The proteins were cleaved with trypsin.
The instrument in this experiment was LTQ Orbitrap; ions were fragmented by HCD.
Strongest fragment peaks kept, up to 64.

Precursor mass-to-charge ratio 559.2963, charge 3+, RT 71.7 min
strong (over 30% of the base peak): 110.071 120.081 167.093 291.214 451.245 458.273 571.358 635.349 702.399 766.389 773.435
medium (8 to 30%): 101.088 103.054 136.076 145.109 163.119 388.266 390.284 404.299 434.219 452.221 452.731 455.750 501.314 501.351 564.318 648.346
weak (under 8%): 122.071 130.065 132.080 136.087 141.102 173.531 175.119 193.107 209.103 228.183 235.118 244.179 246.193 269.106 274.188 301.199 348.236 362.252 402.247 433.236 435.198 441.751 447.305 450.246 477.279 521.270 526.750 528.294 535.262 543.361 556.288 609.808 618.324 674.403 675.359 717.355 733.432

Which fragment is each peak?
458.27 (b_3), 110.07 (imm(H)), 635.35 (y_4), 766.39 (y_5), 571.36 (b_4), 773.44 (b_6), 702.40 (b_5), 145.11 (tag ion), 455.75 (b_7^2+), 477.28 (y_2), 618.32 (y_4-NH3), 209.10 (int(AH)), 244.18 (b_1), 269.11 (int(HM)), 609.81 (y_9^2+), 674.40 (a_5), 543.36 (a_4), 521.27 (b_8^2+)

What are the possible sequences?
(itraq4)-VVDLMAHMASK(itraq4)E(cam) [0.90]

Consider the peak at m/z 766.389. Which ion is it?
Peak at m/z 766.389, assigned y_5: the last 5 residues (MASKE), charge 1+.

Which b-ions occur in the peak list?
b1, b3, b4, b5, b6, b7 and b8.

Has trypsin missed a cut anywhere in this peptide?
Yes; the enzyme missed 1, after K11.